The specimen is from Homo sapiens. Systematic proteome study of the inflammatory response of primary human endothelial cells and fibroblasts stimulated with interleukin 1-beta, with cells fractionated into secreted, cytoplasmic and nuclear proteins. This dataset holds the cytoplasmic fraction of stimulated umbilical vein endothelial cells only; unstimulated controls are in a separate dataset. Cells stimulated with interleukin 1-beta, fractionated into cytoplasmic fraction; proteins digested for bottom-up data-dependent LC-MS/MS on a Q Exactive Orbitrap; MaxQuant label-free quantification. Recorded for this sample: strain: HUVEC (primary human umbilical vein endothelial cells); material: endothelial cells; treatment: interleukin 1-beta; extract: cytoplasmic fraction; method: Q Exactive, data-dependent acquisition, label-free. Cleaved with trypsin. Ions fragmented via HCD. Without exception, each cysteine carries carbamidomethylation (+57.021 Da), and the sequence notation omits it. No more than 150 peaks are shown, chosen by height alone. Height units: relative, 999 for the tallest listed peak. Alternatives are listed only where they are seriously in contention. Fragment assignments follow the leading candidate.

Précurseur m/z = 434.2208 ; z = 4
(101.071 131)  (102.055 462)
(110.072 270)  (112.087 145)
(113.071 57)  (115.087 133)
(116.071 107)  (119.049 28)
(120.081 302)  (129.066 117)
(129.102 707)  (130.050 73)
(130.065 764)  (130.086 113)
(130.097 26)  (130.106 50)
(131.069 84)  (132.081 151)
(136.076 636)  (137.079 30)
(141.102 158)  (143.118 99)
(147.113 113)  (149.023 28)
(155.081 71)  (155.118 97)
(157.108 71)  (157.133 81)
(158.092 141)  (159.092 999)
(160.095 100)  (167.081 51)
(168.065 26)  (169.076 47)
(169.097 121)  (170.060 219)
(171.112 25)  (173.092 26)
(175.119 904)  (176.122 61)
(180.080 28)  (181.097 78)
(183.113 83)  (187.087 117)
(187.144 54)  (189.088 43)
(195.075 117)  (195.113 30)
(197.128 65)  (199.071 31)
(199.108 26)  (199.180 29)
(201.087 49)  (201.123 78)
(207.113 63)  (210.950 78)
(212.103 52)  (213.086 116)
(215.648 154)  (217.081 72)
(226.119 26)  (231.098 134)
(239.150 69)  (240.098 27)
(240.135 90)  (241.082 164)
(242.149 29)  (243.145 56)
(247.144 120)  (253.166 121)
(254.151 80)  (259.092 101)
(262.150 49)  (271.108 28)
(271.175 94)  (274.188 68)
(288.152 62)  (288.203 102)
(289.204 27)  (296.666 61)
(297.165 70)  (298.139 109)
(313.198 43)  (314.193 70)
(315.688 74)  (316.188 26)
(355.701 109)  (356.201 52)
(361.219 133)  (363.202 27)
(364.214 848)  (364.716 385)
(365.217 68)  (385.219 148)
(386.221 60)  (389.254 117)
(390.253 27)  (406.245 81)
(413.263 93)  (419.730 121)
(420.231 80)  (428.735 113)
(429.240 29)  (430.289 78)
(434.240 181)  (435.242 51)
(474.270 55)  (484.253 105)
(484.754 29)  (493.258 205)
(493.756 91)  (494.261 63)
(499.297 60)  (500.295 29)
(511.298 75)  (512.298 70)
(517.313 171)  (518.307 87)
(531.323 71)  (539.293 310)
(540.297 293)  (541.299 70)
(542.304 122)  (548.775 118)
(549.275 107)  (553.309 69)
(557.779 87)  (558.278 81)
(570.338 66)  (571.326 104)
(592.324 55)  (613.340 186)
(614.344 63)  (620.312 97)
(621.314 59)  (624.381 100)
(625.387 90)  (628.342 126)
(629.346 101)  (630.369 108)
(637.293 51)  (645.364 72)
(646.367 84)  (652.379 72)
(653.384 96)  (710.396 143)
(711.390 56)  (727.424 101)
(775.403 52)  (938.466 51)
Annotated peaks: 175.12 [y1] | 430.29 [y3] | 215.65 [y3(2+)] | 630.37 [y5] | 315.69 [y5(2+)] | 727.42 [y6] | 364.21 [y6(2+)] | 243.15 [y6(3+)] | 428.74 [y7(2+)] | 493.26 [y8(2+)] | 557.78 [y9(2+)] | 271.18 [b3] | 157.11 [y1-H2O] | 158.09 [y1-NH3] | 314.19 [y2-NH3] | 413.26 [y3-NH3] | 542.30 [y4-NH3] | 613.34 [y5-NH3] | 710.40 [y6-NH3] | 355.70 [y6-NH3(2+)] | 419.73 [y7-H2O(2+)] | 484.25 [y8-H2O(2+)] | 548.78 [y9-H2O(2+)] | 183.11 [b2-NH3] | 253.17 [b3-H2O] | 254.15 [b3-NH3] | 141.10 [int PA-CO] | 169.10 [int PA] | 173.09 [int AE-CO] | 201.09 [int AE] | 231.10 [int EE-CO] | 241.08 [int EE-H2O] | 259.09 [int EE] | 298.14 [int EPA] | 385.22 [int EVR] | 553.31 [int PAEVR] | 102.06 [imm(E)] | 112.09 [imm(R-NH3)] | 136.08 [imm(Y)] | 159.09 [imm(W)] | 137.08 [imm(Y) M+1] | 160.10 [imm(W) M+1] | 176.12 [y1 M+1] | 316.19 [y5(2+) M+1] | 356.20 [y6-NH3(2+) M+1] | 364.72 [y6(2+) M+1] | 365.22 [y6(2+) M+2] | 386.22 [int EVR M+1] | 420.23 [y7-H2O(2+) M+1] | 429.24 [y7(2+) M+1] | 484.75 [y8-H2O(2+) M+1] | 493.76 [y8(2+) M+1] | 494.26 [y8(2+) M+2] | 549.28 [y9-H2O(2+) M+1] | 558.28 [y9(2+) M+1] | 614.34 [y5-NH3 M+1]
Candidate: KAAYWEEEPAEVRR, probability 99%
Modified residues: none
Chemical formula: C77H116N22O24
Theoretical neutral mass: 1732.8533 Da
Precursor mass error: +0.5 ppm
Species: Homo sapiens